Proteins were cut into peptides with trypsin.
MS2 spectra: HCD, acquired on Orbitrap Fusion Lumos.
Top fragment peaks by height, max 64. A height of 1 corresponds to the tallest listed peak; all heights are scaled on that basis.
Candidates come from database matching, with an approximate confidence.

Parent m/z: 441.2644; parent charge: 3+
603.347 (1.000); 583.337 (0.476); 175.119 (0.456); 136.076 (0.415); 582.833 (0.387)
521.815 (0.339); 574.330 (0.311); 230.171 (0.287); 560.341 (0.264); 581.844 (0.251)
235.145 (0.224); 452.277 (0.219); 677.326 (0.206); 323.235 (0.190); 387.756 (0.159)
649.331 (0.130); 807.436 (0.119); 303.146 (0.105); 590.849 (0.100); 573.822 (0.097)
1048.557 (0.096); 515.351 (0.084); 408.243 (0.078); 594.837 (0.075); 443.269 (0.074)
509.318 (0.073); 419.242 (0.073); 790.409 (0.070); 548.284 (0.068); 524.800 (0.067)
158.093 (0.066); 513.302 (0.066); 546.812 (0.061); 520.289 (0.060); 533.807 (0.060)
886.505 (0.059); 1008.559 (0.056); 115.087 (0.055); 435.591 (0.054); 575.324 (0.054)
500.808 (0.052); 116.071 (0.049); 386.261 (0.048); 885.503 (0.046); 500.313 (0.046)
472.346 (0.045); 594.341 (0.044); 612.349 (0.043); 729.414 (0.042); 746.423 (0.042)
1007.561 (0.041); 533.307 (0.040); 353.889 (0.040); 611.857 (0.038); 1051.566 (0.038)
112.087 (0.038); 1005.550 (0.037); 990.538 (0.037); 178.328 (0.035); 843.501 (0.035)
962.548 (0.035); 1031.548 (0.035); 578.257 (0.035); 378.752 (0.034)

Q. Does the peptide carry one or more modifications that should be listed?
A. Yes. The peptide carries the following: a TMT 6/10/11-plex tag on K7.

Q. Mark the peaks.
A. 175.119 y1, 323.235 y3^2, 387.756 y4^2, 452.277 y5^2, 353.889 y6^3, 611.857 y7^2, 408.243 y7^3, 419.242 b3, 548.284 b4, 677.326 b5, 790.409 b6, 158.093 y1-NH3, 515.351 y2-NH3, 378.752 y4-H2O^2, 443.269 y5-H2O^2, 521.815 y6-NH3^2, 603.347 y7-NH3^2, 235.145 a2, 520.289 a4, 649.331 a5, 435.591 precursor-NH3^3, 578.257 internal YREE, 112.087 imm R-NH3, 136.076 imm Y, 230.171 cleaved tag

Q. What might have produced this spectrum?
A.
1) VYREELK(+229.16)R: very strong, 99%